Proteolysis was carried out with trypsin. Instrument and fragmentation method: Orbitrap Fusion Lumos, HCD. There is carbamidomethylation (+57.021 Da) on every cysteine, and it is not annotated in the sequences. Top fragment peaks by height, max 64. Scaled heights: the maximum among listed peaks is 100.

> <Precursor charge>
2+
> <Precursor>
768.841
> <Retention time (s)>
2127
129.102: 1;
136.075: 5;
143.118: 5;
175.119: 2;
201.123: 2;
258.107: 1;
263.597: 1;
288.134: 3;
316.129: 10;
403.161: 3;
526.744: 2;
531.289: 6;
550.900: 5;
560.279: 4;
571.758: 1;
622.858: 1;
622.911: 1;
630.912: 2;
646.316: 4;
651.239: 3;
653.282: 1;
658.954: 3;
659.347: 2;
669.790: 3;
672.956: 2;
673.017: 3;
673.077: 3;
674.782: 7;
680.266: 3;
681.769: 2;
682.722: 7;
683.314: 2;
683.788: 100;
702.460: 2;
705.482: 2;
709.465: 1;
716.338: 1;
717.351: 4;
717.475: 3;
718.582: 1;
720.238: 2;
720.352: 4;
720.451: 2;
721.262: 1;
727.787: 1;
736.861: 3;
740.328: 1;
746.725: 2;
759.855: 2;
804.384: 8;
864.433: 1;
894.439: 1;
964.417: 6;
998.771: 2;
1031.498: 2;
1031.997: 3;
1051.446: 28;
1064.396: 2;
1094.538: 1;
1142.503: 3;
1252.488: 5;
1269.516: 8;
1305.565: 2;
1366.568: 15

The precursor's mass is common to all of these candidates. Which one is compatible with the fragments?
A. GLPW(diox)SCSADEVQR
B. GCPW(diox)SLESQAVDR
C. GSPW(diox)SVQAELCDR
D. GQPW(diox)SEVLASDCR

Candidate A: GLPW(diox)SCSADEVQR.

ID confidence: 0.90
Annotation: y1 at 175.119, y4 at 531.289, y5 at 646.316, y6 at 717.351, y7 at 804.384, y8 at 964.417, y9 at 1051.446, y10 at 1269.516, y11 at 1366.568, y11 2+ at 683.788, y12 2+ at 740.328, y10-NH3 at 1252.488, y11-H2O 2+ at 674.782, a2 at 143.118, int(PW(diox)-CO) at 288.134, int(PW(diox)) at 316.129, int(PW(diox)S) at 403.161, int(PW(diox)SCSA) at 721.262